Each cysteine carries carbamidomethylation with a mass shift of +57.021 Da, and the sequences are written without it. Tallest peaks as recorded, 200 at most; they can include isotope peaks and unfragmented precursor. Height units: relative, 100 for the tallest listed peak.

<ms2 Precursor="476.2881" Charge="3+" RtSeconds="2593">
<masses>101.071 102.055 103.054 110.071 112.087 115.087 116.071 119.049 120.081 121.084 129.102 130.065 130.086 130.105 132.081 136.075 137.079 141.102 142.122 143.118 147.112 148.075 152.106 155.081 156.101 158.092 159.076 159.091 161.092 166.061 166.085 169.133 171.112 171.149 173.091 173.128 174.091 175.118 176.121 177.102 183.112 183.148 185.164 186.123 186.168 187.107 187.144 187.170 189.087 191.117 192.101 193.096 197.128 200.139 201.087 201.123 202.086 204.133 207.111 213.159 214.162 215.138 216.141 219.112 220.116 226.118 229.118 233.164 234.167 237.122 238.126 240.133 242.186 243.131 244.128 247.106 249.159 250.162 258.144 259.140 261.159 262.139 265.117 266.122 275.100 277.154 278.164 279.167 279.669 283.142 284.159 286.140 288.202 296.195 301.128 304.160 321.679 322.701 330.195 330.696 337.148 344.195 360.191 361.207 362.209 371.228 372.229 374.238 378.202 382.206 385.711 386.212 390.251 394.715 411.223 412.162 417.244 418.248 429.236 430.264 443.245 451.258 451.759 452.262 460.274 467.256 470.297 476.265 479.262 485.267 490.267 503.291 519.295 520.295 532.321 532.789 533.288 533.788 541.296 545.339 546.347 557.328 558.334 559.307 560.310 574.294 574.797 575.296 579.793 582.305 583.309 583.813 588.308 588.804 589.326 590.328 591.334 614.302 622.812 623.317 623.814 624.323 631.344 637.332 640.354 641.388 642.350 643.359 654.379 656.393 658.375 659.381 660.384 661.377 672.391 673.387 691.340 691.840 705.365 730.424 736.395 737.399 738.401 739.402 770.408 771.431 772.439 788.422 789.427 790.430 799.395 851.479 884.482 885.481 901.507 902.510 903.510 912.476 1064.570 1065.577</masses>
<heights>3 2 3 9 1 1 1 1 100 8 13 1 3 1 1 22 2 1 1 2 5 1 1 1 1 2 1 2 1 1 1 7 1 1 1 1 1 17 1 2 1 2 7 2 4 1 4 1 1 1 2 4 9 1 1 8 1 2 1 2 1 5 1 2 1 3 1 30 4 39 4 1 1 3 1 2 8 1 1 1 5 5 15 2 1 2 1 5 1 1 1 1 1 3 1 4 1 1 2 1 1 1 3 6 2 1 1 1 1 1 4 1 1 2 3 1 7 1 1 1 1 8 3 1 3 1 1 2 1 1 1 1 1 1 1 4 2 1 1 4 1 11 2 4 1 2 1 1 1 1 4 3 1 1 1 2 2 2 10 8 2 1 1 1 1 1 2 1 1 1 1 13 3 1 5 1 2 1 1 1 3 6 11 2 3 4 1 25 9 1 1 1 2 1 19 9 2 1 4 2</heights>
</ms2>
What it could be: {"TSLKEIVVPVVDK": "90%"}
Modifications: none
Elemental formula: C65H115N15O20
Precursor error: -1.3 ppm
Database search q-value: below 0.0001
From protein: Uncharacterized protein (PHATRDRAFT_22919, B7G964)
Protein positions: 229-241
Order not shown by the fragments: T1-S2, L3-K4
Peak identities:
129.102 → y(1)-H2O
557.328 → y(5)
361.207 → y(3)
147.112 → y(1)
672.391 → b(6)
262.139 → y(2)
279.167 → y(5)++
559.307 → b(5)
130.086 → y(1)-NH3
460.274 → y(4)
558.334 → y(5) 13C
102.055 → E immonium
362.209 → y(3) 13C
279.669 → y(5)++ 13C
656.393 → y(6)
541.296 → b(5)-H2O
244.128 → y(2)-H2O
189.087 → b(2)
284.159 → b(3)-H2O
430.264 → b(4)
161.092 → a(2)
130.105 → y(1)-H2O 13C
654.379 → b(6)-H2O
443.245 → y(4)-NH3
Likely also present: VIFAEITR (2+), giving y(1) 175.118, b(2) 213.159, b(5) 560.310, y(5) 589.326, b(6) 673.387, y(6) 736.395

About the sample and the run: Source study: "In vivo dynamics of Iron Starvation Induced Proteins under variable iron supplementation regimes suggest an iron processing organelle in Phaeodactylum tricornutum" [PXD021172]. organism=Phaeodactylum tricornutum. Conditions of this sample: material: cells. Digested with trypsin. Analysis was carried out on Q Exactive Plus.